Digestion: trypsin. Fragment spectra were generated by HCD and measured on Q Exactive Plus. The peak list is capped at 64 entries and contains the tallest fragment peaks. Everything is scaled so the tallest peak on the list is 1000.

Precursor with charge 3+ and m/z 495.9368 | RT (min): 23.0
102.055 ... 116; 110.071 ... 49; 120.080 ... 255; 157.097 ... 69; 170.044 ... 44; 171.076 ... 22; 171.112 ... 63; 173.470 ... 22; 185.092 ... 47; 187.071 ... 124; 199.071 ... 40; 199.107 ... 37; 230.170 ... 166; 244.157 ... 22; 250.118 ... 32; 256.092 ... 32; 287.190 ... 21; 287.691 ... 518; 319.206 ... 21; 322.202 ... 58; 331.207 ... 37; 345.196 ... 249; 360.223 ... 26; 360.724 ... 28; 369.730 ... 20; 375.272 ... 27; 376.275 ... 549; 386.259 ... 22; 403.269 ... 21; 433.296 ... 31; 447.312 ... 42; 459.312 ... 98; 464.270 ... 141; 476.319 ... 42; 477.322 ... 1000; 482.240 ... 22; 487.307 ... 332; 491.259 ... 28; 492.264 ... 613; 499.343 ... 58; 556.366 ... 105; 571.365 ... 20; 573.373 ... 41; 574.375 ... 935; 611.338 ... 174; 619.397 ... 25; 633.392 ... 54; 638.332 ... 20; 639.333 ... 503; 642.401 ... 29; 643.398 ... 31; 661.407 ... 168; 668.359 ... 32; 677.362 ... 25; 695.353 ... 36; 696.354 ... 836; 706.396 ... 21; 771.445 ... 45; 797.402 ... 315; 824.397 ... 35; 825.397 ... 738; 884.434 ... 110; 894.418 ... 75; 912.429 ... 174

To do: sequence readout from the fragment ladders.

In neutral form, the 3+ precursor at m/z 495.9368 has a mass of 1484.789 Da.

y series, reading in from the C-terminus, initial value water plus a proton (19.018):
y1 376.275: +357.257 = K(+229.16)
y2 477.322: +101.047 = T
y3 574.375: +97.053 = P
y4 661.407: +87.032 = S
End of the y ladder to MH+: 824.39 = a gap (residues unknown)

b-ion series, N-terminus onward, starting at 1.007 (a proton):
b1 345.196: +344.189 = D with the terminal +229.16
b2 492.264: +147.068 = F
b3 639.333: +147.069 = F
b4 696.354: +57.021 = G
b5 825.397: +129.043 = E
b6 912.429: +87.032 = S
Whole peptide (MH+, less water) minus the last b ion: 555.36 = a gap (residues unknown)

Peptide: [+229.1629]-DFFGESPTK[+229.1629] | calculated mass: 1484.792 Da.

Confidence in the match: almost certain, 99%
Assignments: 477.322 [y2], 574.375 [y3], 696.354 [b4], 825.397 [b5], 492.264 [b2], 376.275 [y1], 287.691 [y3^2], 639.333 [b3], 797.402 [a5], 120.080 [immonium F], 345.196 [b1], 611.338 [a3], 912.429 [b6], 661.407 [y4], 230.170 [cleaved tag], 464.270 [a2], 187.071 [internal-GE], 102.055 [immonium E], 884.434 [a6], 556.366 [y3-18], 459.312 [y2-18], 894.418 [b6-18], 157.097 [internal-SP-28], 171.112 [internal-PT-28], 322.202 [y4-18^2], 185.092 [internal-SP], 331.207 [y4^2], 199.107 [internal-PT], 668.359 [a4], 643.398 [y4-18]